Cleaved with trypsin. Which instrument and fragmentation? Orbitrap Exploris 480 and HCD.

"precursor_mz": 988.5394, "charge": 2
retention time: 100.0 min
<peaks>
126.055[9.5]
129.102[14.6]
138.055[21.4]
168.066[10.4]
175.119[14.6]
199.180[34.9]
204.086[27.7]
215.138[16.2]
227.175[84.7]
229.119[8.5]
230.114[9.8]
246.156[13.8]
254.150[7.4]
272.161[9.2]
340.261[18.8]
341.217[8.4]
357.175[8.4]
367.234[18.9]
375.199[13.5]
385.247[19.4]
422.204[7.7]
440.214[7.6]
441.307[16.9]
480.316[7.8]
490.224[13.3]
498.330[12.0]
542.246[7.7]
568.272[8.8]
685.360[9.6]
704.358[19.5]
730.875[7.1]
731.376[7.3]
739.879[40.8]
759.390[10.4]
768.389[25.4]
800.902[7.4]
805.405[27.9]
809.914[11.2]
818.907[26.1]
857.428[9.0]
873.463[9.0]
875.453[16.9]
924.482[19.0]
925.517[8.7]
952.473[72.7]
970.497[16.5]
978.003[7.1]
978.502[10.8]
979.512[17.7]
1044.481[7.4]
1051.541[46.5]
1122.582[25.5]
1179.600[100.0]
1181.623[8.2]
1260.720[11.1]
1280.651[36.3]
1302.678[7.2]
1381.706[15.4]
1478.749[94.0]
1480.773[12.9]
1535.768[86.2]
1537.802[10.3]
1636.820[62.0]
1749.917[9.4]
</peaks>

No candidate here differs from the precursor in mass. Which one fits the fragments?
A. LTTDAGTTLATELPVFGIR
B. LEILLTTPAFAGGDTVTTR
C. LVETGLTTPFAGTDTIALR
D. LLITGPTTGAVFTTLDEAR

Candidate D, LLITGPTTGAVFTTLDEAR. The b and y ions that match come to 2 for A, 1 for B, 1 for C and 24 for D.

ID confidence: 0.99
Matched peaks: 175.12 is y1, 199.18 is a2, 215.14 is internal IT, 227.18 is b2, 229.12 is internal LD, 230.11 is internal TGA, 246.16 is y2, 254.15 is internal ITG-H2O, 272.16 is internal ITG, 340.26 is b3, 357.18 is internal TGPT, 375.20 is y3, 385.25 is internal LITG, 441.31 is b4, 480.32 is b5-H2O, 490.22 is y4, 498.33 is b5, 704.36 is y6, 730.88 is y14-H2O++, 731.38 is y14-H2O++ isotope, 739.88 is y14++, 759.39 is y15-H2O++, 768.39 is y15++, 805.41 is y7, 809.91 is y16-H2O++, 818.91 is y16++, 875.45 is y17++, 952.47 is y8, 1051.54 is y9, 1122.58 is y10, 1179.60 is y11, 1280.65 is y12, 1381.71 is y13, 1478.75 is y14, 1535.77 is y15, 1636.82 is y16, 1749.92 is y17